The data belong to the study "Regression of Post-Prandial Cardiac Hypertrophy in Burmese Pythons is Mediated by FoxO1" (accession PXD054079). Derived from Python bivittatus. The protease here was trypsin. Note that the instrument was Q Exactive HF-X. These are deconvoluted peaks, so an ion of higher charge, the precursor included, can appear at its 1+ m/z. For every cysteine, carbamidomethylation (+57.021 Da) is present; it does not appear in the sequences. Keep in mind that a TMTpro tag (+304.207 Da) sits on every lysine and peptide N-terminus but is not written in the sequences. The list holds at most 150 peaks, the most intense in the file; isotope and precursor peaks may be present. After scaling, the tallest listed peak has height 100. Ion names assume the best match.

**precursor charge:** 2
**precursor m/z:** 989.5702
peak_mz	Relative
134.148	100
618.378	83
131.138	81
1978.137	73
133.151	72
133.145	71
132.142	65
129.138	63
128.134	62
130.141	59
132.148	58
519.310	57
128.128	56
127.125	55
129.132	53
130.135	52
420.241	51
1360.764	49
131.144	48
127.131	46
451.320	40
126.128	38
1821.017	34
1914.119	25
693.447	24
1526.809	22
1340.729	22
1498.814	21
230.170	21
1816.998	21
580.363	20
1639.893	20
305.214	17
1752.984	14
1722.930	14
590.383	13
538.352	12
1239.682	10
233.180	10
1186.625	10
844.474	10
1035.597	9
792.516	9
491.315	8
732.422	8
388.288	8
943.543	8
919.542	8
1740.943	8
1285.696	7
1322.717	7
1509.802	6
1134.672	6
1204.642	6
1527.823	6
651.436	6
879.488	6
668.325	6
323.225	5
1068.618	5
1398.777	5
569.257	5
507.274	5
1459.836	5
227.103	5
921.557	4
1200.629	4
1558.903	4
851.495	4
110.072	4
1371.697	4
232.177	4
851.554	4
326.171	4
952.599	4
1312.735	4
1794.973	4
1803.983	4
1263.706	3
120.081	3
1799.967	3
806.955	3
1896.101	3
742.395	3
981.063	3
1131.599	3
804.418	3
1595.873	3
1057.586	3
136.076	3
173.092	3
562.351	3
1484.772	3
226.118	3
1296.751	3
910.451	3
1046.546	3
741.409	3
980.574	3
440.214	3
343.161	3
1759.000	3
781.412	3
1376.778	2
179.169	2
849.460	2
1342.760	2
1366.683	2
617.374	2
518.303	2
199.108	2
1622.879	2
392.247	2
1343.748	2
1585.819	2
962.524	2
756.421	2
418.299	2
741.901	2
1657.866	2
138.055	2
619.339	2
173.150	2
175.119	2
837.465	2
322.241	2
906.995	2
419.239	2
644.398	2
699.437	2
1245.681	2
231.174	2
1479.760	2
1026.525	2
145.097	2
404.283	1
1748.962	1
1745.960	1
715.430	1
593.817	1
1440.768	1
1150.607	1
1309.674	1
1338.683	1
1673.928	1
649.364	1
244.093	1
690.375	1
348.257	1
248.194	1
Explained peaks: tag reporter at 126.13 | tag reporter at 127.13 | tag reporter at 127.13 | tag reporter at 128.13 | tag reporter at 128.13 | tag reporter at 129.13 | tag reporter at 129.14 | tag reporter at 130.14 | tag reporter at 130.14 | tag reporter at 131.14 | tag reporter at 131.14 | tag reporter at 132.14 | tag reporter at 132.15 | tag reporter at 133.15 | tag reporter at 133.15 | tag reporter at 134.15 | int(PE-CO) at 199.11 | int(PE) at 227.10 | int(NQ(+0.98)) at 244.09 | tag ion at 305.21 | int(VPE) at 326.17 | int(EVN) at 343.16 | a(1) at 392.25 | b(1) at 420.24 | int(PEVN) at 440.21 | y(1) at 451.32 | a(2) at 491.32 | y(6)++ at 518.30 | b(2) at 519.31 | y(2)-H2O at 562.35 | int(PEVNQ(+0.98)) at 569.26 | y(2) at 580.36 | a(3) at 590.38 | b(3) at 618.38 | int(PEVNQ(+0.98)V) at 668.33 | y(3) at 693.45 | b(4) at 715.43 | y(4) at 792.52 | b(5) at 844.47 | y(5) at 921.56 | b(6) at 943.54 | parent-H2O++ at 980.57 | parent-NH3++ at 981.06 | y(6) at 1035.60 | b(7) at 1057.59 | y(7) at 1134.67 | b(8) at 1186.63 | y(8) at 1263.71 | b(9) at 1285.70 | y(9)-H2O at 1342.76 | y(9) at 1360.76 | b(10) at 1398.78 | y(10) at 1459.84 | b(11)-H2O at 1509.80 | y(11) at 1558.90 | parent at 1978.14
Match: DVVPEVNQ(+0.98)VLEK
Match confidence: confident
Close rivals: n/a
Monoisotopic mass: 1977.1280 Da
Protein's organism: Python bivittatus